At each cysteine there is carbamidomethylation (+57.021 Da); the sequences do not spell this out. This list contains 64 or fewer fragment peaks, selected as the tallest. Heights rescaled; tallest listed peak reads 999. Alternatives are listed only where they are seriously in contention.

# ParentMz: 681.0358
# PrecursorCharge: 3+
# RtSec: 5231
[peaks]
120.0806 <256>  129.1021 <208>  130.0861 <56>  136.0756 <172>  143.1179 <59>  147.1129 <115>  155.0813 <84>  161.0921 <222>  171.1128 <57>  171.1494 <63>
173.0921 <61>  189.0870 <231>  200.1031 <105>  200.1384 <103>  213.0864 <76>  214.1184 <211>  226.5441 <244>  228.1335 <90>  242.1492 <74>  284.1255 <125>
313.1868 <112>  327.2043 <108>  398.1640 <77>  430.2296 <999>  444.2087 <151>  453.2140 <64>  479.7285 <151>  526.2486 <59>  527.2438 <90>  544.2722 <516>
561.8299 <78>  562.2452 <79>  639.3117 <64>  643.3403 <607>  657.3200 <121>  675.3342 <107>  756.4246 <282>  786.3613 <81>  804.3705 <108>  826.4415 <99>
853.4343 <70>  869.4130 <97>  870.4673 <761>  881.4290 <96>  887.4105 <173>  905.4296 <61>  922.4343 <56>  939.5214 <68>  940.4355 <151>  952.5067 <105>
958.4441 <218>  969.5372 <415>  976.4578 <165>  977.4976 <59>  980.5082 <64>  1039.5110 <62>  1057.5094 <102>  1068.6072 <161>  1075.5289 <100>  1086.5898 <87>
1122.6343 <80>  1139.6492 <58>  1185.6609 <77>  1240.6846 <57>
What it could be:
1) QALMNAGAVVFLHLDSNIK (90%)
Modified residues: none | Molecular formula: C91H149N25O26S | Calculated mass: 2040.0826 Da | Precursor error: +1.4 ppm | Bond coverage: 7 of 18 | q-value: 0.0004 | Protein: Anti-sigma factor antagonist (Ferpe_0996, H9UC62) | Protein positions: 66-84 | Species: Fervidobacterium pennivorans | Order taken from the database: Q1-A2, M4-V9, H13-I18
Matched peaks: 120.0806 -> Imm-F, 129.1021 -> y1-H2O+, 147.1129 -> y1+, 313.1868 -> b3+, 200.1031 -> b2+, 826.4415 -> y7+, 1086.5898 -> y9+, 1185.6609 -> y10+, 939.5214 -> y8+, 130.0861 -> y1-NH3+

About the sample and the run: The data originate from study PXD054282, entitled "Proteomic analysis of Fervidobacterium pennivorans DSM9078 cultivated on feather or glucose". The origin of the sample is Fervidobacterium pennivorans DSM 9078. The sample: strain: DSM 9078; genome: CP003260. Digest: trypsin. Which instrument? Orbitrap Exploris 480.